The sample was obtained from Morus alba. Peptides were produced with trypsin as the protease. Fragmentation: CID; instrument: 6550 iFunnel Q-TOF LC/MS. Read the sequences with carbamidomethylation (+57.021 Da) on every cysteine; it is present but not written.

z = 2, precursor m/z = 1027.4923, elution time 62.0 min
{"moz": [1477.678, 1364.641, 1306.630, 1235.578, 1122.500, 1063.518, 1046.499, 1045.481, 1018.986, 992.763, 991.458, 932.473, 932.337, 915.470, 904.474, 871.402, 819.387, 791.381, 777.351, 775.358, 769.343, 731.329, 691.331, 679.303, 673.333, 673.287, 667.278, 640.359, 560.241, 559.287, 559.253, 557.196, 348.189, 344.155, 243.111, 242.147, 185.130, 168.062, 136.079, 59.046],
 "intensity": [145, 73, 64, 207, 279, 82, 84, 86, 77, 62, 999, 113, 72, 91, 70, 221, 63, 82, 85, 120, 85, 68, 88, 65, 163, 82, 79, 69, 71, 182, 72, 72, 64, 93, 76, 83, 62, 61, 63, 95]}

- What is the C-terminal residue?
  The residue is arginine (R).

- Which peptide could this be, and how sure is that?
  ALQTYNGALMPNTDQNFR
Reliability: 99%

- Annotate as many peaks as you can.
  y8 991.46, y9 1122.50, y15^2 871.40, y10 1235.58, b5-H2O 559.29, b6-H2O 673.33, y13 1477.68, b9 932.47, b9-NH3 915.47, b6 691.33, b10-NH3 1046.50, int(LQ) 242.15, b10 1063.52, prec-NH3^2 1018.99, b7-NH3 731.33, y5 679.30, y11 1306.63, Imm-Y 136.08, b8 819.39, b2 185.13